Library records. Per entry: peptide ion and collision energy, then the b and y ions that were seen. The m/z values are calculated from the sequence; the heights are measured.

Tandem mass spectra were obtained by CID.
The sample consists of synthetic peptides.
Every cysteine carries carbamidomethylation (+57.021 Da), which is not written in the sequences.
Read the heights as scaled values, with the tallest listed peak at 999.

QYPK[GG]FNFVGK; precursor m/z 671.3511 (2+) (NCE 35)
204.13, 30 (y2)
292.13, 20 (b2)
303.20, 20 (y3)
450.27, 20 (y4)
525.79, 999 (y8(2+))
564.31, 50 (y5)
607.32, 20 (y9(2+))
711.38, 90 (y6)
1050.57, 100 (y8)

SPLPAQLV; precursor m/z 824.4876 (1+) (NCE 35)
298.18, 20 (b3)
359.23, 20 (y3)
466.27, 60 (b5)
527.32, 999 (y5)
594.32, 230 (b6)
640.40, 200 (y6)
707.41, 569 (b7)
737.46, 10 (y7)

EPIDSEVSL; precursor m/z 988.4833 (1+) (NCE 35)
340.19, 11 (b3)
455.21, 63 (b4)
542.25, 137 (b5)
649.30, 42 (y6)
671.29, 263 (b6)
762.39, 21 (y7)
770.36, 999 (b7)
857.39, 305 (b8)
859.44, 11 (y8)

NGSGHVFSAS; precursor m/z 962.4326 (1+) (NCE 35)
453.18, 100 (b5)
552.25, 490 (b6)
647.31, 50 (y6)
699.32, 420 (b7)
704.34, 60 (y7)
786.35, 260 (b8)
791.37, 50 (y8)
848.39, 60 (y9)
857.39, 999 (b9)

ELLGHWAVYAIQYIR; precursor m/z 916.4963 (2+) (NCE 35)
356.22, 20 (b3)
413.24, 10 (b4)
451.27, 92 (y3)
513.29, 20 (y8(2+))
535.28, 20 (b9(2+))
548.81, 51 (y9(2+))
550.30, 173 (b5)
570.80, 31 (b10(2+))
579.32, 235 (y4)
641.85, 31 (y10(2+))
691.37, 41 (b12(2+))
692.41, 194 (y5)
710.38, 255 (y11(2+))
736.38, 387 (b6)
738.89, 224 (y12(2+))
763.45, 326 (y6)
772.90, 112 (b13(2+))
795.43, 265 (y13(2+))
807.41, 255 (b7)
829.44, 61 (b14(2+))
851.98, 163 (y14(2+))
906.48, 489 (b8)
926.51, 754 (y7)
1025.58, 489 (y8)
1069.55, 194 (b9)
1096.61, 999 (y9)
1140.58, 163 (b10)
1253.67, 133 (b11)
1282.69, 958 (y10)
1381.73, 92 (b12)
1419.75, 51 (y11)
1476.77, 102 (y12)
1544.79, 31 (b13)
1589.86, 61 (y13)
1657.87, 102 (b14)

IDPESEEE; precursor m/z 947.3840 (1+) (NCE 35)
455.21, 30 (b4)
493.18, 30 (y4)
542.25, 30 (b5)
671.29, 290 (b6)
719.27, 999 (y6)
800.33, 509 (b7)
834.30, 30 (y7)

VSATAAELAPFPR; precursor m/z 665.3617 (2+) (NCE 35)
272.17, 60 (y2)
359.19, 10 (b4)
419.24, 30 (y3)
430.23, 40 (b5)
501.27, 30 (b6)
516.29, 999 (y4)
572.31, 30 (y11(2+))
587.33, 609 (y5)
630.31, 70 (b7)
700.41, 190 (y6)
743.39, 260 (b8)
814.43, 450 (b9)
829.46, 180 (y7)
900.49, 220 (y8)
911.48, 20 (b10)
971.53, 80 (y9)
1058.55, 80 (b11)
1072.58, 30 (y10)
1143.62, 10 (y11)

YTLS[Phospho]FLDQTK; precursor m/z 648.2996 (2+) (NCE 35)
248.16, 170 (y2)
265.12, 290 (b2)
376.22, 230 (y3)
378.20, 20 (b3)
459.70, 110 (y7(2+))
491.25, 999 (y4)
516.24, 280 (y8(2+))
545.20, 130 (b4)
566.77, 110 (y9(2+))
604.33, 599 (y5)
692.27, 50 (b5)
751.40, 410 (y6)
805.35, 80 (b6)
918.40, 689 (y7)
920.38, 190 (b7)
1031.48, 519 (y8)
1048.44, 40 (b8)
1132.53, 50 (y9)
1149.49, 60 (b9)

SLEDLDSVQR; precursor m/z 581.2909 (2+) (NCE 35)
175.12, 80 (y1)
201.12, 240 (b2)
303.18, 320 (y2)
330.17, 150 (b3)
402.25, 160 (y3)
445.19, 190 (b4)
481.23, 440 (y8(2+))
489.28, 450 (y4)
537.77, 30 (y9(2+))
558.28, 480 (b5)
604.30, 999 (y5)
673.30, 300 (b6)
717.39, 260 (y6)
760.34, 90 (b7)
832.42, 669 (y7)
859.40, 170 (b8)
961.46, 979 (y8)
987.46, 180 (b9)

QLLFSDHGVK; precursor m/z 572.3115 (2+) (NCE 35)
242.15, 310 (b2)
246.18, 20 (y2)
303.20, 40 (y3)
355.23, 440 (b3)
395.20, 30 (y7(2+))
421.21, 10 (b7(2+))
440.26, 80 (y4)
451.74, 30 (y8(2+))
499.26, 40 (b9(2+))
502.30, 20 (b4)
508.28, 30 (y9(2+))
555.29, 110 (y5)
589.33, 20 (b5)
642.32, 90 (y6)
704.36, 40 (b6)
789.39, 999 (y7)
841.42, 30 (b7)
902.47, 490 (y8)
997.51, 30 (b9)
1015.56, 30 (y9)